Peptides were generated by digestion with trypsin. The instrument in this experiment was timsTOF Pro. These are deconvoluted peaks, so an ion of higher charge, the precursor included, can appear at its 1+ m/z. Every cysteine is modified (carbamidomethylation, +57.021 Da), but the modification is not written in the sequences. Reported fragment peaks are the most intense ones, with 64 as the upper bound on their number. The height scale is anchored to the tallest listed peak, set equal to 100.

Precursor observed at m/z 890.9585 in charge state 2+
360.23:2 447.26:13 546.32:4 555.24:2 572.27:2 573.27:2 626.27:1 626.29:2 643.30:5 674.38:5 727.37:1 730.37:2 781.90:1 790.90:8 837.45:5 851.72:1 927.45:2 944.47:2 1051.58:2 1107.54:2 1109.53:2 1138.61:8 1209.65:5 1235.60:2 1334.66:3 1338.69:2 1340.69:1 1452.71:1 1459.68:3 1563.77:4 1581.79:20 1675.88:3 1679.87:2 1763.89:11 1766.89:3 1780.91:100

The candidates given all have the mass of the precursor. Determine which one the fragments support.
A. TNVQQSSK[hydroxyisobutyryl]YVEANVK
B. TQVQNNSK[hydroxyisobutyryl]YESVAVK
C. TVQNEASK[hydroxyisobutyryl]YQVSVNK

Answer: C
Looking at matched b and y ions, we get 3 for A, 2 for B and 18 for C.

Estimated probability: 90%
Identified fragments: [(360.23, "y3"), (447.26, "y4"), (546.32, "y5"), (674.38, "y6"), (837.45, "y7"), (1051.58, "y8"), (1138.61, "y9"), (1209.65, "y10"), (1338.69, "y11"), (1452.71, "y12"), (790.90, "y13^2"), (1679.87, "y14"), (572.27, "b5"), (643.30, "b6"), (944.47, "b8"), (1107.54, "b9"), (1235.60, "b10"), (1334.66, "b11"), (1563.77, "y13-17"), (781.90, "y13-18^2"), (555.24, "b5-17"), (626.27, "b6-17"), (927.45, "b8-17"), (1780.91, "precursor")]